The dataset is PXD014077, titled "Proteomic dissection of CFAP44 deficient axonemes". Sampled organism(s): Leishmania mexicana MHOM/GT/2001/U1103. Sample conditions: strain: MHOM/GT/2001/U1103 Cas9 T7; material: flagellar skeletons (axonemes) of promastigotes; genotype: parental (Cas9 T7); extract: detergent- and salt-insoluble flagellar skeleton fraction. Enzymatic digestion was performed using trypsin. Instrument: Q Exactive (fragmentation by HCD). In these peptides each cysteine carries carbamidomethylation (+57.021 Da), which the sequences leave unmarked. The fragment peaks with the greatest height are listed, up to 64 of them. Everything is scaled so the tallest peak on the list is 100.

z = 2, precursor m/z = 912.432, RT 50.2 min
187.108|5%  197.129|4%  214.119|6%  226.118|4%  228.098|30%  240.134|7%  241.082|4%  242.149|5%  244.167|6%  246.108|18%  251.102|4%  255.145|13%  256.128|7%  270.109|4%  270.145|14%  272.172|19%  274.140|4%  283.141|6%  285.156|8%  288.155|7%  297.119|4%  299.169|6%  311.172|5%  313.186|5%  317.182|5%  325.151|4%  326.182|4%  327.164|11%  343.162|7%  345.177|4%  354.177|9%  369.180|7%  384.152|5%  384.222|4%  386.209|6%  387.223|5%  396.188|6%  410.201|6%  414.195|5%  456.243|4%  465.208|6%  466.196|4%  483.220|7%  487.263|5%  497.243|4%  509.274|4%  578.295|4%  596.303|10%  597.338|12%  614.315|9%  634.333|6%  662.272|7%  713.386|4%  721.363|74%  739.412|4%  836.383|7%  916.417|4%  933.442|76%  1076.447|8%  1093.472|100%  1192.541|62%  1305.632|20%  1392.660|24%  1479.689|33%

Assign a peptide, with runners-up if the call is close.
TGSVSSLVCPDSFTNPR [secure]

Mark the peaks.
187.108,int SV
228.098,b3-H2O
246.108,b3
255.145,y2-NH3
256.128,int SVS-H2O
270.145,int SSL-H2O
272.172,y2
274.140,int SVS
288.155,int SSL
317.182,a4
327.164,b4-H2O
345.177,b4
387.223,int VSSL
414.195,b5-H2O
487.263,y4
614.315,b7-H2O
634.333,y5
713.386,b8-H2O
721.363,y6
836.383,y7
916.417,y8-NH3
933.442,y8
1076.447,y9-NH3
1093.472,y9
1192.541,y10
1305.632,y11
1392.660,y12
1479.689,y13

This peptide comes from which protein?
EF-hand domain-containing protein (LMXM_11_0810, E9ANM5), residues 243 to 259.

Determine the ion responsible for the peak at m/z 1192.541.
It is y10 at m/z 1192.541: the last 10 residues (VCPDSFTNPR), charge 1+.

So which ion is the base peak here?
mz=1093.472; ion=y9; description=the last 9 residues (CPDSFTNPR), charge 1+

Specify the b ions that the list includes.
b3 and b4.